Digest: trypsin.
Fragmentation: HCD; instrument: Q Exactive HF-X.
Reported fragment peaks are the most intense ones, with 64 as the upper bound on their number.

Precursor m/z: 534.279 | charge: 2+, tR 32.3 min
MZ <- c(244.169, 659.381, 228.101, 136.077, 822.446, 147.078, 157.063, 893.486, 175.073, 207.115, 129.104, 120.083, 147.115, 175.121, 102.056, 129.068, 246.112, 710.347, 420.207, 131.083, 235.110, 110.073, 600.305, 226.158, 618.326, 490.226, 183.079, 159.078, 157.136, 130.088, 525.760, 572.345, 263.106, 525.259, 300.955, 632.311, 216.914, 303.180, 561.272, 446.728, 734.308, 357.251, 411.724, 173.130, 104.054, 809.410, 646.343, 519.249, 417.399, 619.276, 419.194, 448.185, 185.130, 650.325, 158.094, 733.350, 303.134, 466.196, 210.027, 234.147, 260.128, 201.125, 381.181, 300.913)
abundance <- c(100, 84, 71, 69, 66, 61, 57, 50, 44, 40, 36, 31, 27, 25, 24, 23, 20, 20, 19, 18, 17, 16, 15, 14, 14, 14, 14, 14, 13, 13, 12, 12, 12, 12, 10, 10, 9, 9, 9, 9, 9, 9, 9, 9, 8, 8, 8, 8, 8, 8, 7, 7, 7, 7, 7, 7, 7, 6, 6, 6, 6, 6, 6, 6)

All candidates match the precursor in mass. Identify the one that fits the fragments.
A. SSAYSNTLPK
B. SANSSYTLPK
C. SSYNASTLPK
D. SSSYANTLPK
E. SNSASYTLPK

Candidate A. Number of matched b and y ions: 10 for A, 4 for B, 5 for C, 6 for D and 3 for E.

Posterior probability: 0.99
Fragment assignments: y(1)-H2O at 129.104; y(1)-NH3 at 130.088; internal-SA-CO at 131.083; Imm-Y at 136.077; a(2) at 147.078; y(1) at 147.115; b(2)-H2O at 157.063; internal-SA at 159.078; b(2) at 175.073; internal-AY-CO at 207.115; y(2)-H2O at 226.158; b(3)-H2O at 228.101; internal-AY at 235.110; y(2) at 244.169; b(3) at 246.112; internal-SNT at 303.134; y(3) at 357.251; y(7)²⁺ at 411.724; internal-YSNT at 466.196; parent-NH3²⁺ at 525.760; y(5) at 572.345; y(6) at 659.381; y(7) at 822.446; y(8) at 893.486